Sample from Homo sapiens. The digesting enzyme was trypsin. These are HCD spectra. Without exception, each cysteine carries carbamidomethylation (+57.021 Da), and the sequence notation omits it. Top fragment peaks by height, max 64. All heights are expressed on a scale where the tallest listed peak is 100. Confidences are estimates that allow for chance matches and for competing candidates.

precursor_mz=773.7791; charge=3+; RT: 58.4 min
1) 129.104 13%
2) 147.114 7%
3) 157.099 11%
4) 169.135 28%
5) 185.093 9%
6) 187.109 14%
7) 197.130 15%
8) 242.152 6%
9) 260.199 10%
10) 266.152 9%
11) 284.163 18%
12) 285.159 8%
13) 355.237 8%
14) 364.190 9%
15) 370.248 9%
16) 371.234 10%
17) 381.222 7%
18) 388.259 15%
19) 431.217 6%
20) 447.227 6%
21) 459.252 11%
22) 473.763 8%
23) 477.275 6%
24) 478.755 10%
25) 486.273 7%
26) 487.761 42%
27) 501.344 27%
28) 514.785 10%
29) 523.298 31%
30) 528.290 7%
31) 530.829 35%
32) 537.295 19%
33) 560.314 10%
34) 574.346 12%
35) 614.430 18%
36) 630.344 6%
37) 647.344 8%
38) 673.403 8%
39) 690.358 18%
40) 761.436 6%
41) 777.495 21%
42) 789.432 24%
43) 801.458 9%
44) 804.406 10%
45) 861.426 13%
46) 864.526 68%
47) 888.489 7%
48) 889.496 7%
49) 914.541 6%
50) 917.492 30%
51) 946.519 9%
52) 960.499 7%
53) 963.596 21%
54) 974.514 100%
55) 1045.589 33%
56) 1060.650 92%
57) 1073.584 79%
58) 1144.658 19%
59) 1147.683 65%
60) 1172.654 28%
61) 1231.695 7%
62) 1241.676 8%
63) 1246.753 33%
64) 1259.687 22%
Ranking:
1. LSFRGEVQGVVSPVSYLLQLK: 99%
PTMs: none
Theoretical neutral mass: 2318.2998 Da
Intensity explained: 89%
Bonds covered: 15 of 20
Source protein: Disintegrin and metalloproteinase domain-containing protein 30 (ADAM30, Q9UKF2)
Organism: Homo sapiens
Order taken from the database: L1-E6
Fragment matches:
y1-H2O+: 129.104
y1+: 147.114
int. GV: 157.099
int. PV-CO: 169.135
int. SP: 185.093
int. VS: 187.109
int. PV: 197.130
int. LQ: 242.152
y2+: 260.199
int. VSP-H2O: 266.152
int. VSP: 284.163
int. VQG: 285.159
int. LLQ: 355.237
int. SYL: 364.190
y3-H2O+: 370.248
y3-NH3+: 371.234
y3+: 388.259
int. PVSY: 447.227
b8++: 459.252
int. SYLL: 477.275
b9-H2O++: 478.755
b9++: 487.761
y4+: 501.344
b10-H2O++: 528.290
y9++: 530.829
b10++: 537.295
int. PVSYL: 560.314
y10++: 574.346
y5+: 614.430
b12++: 630.344
b6+: 690.358
a7+: 761.436
y6+: 777.495
b7+: 789.432
y7+: 864.526
a8+: 889.496
b8+: 917.492
a9+: 946.519
y8+: 963.596
b9+: 974.514
a10+: 1045.589
y9+: 1060.650
b10+: 1073.584
a11+: 1144.658
y10+: 1147.683
b11+: 1172.654
a12+: 1231.695
b12-H2O+: 1241.676
y11+: 1246.753
b12+: 1259.687